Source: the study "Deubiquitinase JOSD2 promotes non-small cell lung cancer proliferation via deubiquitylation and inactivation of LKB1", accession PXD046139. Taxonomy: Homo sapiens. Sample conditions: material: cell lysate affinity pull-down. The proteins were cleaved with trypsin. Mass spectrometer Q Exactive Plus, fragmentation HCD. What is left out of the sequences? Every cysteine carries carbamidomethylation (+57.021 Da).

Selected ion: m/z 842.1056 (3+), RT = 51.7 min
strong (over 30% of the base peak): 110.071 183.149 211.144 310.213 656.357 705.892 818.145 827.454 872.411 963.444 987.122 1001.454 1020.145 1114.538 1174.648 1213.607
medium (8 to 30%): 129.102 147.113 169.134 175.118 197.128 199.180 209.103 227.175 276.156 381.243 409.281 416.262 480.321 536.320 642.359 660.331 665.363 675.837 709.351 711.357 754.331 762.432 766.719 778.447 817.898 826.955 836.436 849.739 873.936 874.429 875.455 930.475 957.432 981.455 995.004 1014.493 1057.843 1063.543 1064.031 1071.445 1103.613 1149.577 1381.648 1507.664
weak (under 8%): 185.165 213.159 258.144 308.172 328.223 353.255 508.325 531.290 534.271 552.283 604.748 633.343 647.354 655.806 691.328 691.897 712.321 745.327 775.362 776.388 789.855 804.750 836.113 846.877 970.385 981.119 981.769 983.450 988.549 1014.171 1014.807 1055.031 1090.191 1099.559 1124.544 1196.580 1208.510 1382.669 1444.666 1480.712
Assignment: LLTAHELPLDAHVLEPDEDLQR (confidence 99%)
Calculated monoisotopic mass: 2523.2969 Da
Precursor mass error: -0.8 ppm
Bond coverage: 16 of 21
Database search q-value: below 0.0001
From protein: Splicing factor Cactin (CACTIN, Q8WUQ7)
Protein positions: 563-584
Protein's organism: Homo sapiens
Order not fixed by the main ion series: A4-H5, P8-D10, L20-Q21
Peaks accounted for: Imm-H at 110.071, y1 at 175.118, internal LP-CO at 183.149, internal VL-CO at 185.165, a2 at 199.180, internal AH at 209.103, internal LP at 211.144, internal VL at 213.159, b2 at 227.175, internal AHV at 308.172, b3-H2O at 310.213, b3 at 328.223, y3 at 416.262, a5 at 508.325, y4 at 531.290, internal PLDAH at 534.271, b5 at 536.320, b6-H2O at 647.354, b12^2 at 656.357, y5 at 660.331, b6 at 665.363, y11^2 at 675.837, b13^2 at 705.892, y12^2 at 711.357, b14^2 at 762.432, y20^3 at 766.719, y6 at 775.362, b7 at 778.447, b15^2 at 826.955, b15^2+i at 827.454, precursor-NH3^3 at 836.436, y7 at 872.411, y15^2 at 873.936, y16^2 at 930.475, y8-H2O at 983.450, y17^2 at 995.004, y8 at 1001.454, b19^2 at 1055.031, b10 at 1103.613, y9 at 1114.538, y20^2 at 1149.577, b11 at 1174.648, y10-NH3 at 1196.580, y10 at 1213.607